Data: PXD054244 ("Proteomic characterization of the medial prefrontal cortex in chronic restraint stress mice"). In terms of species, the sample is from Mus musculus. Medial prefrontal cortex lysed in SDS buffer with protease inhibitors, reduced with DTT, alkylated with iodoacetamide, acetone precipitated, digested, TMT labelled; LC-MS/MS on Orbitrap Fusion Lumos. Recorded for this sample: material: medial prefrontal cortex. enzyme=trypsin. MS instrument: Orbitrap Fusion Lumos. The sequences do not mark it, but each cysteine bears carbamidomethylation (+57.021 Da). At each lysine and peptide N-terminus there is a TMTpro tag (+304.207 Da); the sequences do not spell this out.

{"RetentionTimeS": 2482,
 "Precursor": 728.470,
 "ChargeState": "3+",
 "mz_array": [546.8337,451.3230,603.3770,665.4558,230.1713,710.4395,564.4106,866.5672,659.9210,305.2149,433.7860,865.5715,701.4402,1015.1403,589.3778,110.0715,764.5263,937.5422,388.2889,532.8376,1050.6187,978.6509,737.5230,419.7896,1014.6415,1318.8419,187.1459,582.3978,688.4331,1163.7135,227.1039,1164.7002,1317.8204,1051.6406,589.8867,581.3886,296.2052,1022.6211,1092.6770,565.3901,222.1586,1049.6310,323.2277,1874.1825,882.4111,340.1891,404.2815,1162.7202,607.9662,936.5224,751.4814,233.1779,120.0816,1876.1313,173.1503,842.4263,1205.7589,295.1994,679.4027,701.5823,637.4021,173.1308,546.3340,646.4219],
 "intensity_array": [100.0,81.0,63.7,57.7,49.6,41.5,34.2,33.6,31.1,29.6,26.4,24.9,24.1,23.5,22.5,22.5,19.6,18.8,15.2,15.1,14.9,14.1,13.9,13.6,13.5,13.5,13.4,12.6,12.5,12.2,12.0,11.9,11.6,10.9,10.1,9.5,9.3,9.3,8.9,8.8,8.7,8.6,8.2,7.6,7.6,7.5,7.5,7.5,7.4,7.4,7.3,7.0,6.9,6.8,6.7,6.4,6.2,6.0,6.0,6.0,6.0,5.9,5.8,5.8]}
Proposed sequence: KEPEIITVTLK
Probability: 0.99
Elemental formula: C82[13C]21H178N16[15N]6O27
Calculated mass: 2182.3758 Da
Explained intensity: 58%
Bond coverage: 9 of 10
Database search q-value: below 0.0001
Protein's organism: Mus musculus
Measured neutral mass: 2182.388 Da
Stretches of unproven order: P3-E4
Assigned peaks:
- y1, 451.32
- y2, 564.41
- y3, 665.46
- y4, 764.53
- y5, 865.57
- y6, 978.65
- y9, 1317.82
- b1, 737.52
- b2, 866.57
- b2^2+, 433.79
- b4, 1092.68
- b4^2+, 546.83
- b5, 1205.76
- b5^2+, 603.38
- b6, 1318.84
- b6^2+, 659.92
- b7^2+, 710.44
- b7-H2O^2+, 701.44
- internal EP, 227.10
- internal PEI, 340.19
- tag ion, 305.21